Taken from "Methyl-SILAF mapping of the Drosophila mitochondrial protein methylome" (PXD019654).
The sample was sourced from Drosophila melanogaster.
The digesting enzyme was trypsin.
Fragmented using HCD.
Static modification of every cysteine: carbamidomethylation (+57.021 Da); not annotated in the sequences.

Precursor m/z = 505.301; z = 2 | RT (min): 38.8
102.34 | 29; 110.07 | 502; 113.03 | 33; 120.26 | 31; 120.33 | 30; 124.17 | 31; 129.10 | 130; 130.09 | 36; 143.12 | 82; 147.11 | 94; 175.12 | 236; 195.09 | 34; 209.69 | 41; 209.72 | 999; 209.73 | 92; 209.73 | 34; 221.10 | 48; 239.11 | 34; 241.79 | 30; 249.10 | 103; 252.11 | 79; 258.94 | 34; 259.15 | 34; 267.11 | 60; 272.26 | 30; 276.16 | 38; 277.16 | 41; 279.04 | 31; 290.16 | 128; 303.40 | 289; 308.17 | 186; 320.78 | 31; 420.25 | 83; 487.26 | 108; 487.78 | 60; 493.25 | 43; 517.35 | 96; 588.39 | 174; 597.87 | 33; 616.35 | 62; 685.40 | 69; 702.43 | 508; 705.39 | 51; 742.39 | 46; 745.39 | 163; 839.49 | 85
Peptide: GLHNATIKR
Reliability: 99%
Modifications: none | Elemental formula: C43H76N16O12 | Calculated mass: 1008.5829 Da | Intensity explained: 44% | Protein match: Cyclope, isoform A (cype, Q9VMS1) | Organism: Drosophila melanogaster | Precursor neutral mass: 1008.587 Da
Labelled peaks:
102.34 | 29 unknown; 110.07 | 502 Imm-H; 113.03 | 33 unknown; 120.26 | 31 unknown; 120.33 | 30 unknown; 124.17 | 31 unknown; 129.10 | 130 unknown; 130.09 | 36 unknown; 143.12 | 82 a(2); 147.11 | 94 unknown; 175.12 | 236 y(1); 195.09 | 34 unknown; 209.69 | 41 unknown; 209.72 | 999 unknown; 209.73 | 92 unknown; 209.73 | 34 unknown; 221.10 | 48 unknown; 239.11 | 34 unknown; 241.79 | 30 unknown; 249.10 | 103 unknown; 252.11 | 79 internal HN; 258.94 | 34 unknown; 259.15 | 34 unknown; 267.11 | 60 unknown; 272.26 | 30 unknown; 276.16 | 38 unknown; 277.16 | 41 unknown; 279.04 | 31 unknown; 290.16 | 128 b(3)-18; 303.40 | 289 unknown; 308.17 | 186 b(3); 320.78 | 31 unknown; 420.25 | 83 y(7)^2; 487.26 | 108 unknown; 487.78 | 60 unknown; 493.25 | 43 b(5); 517.35 | 96 y(4); 588.39 | 174 y(5); 597.87 | 33 unknown; 616.35 | 62 unknown; 685.40 | 69 y(6)-17; 702.43 | 508 y(6); 705.39 | 51 unknown; 742.39 | 46 unknown; 745.39 | 163 unknown; 839.49 | 85 y(7)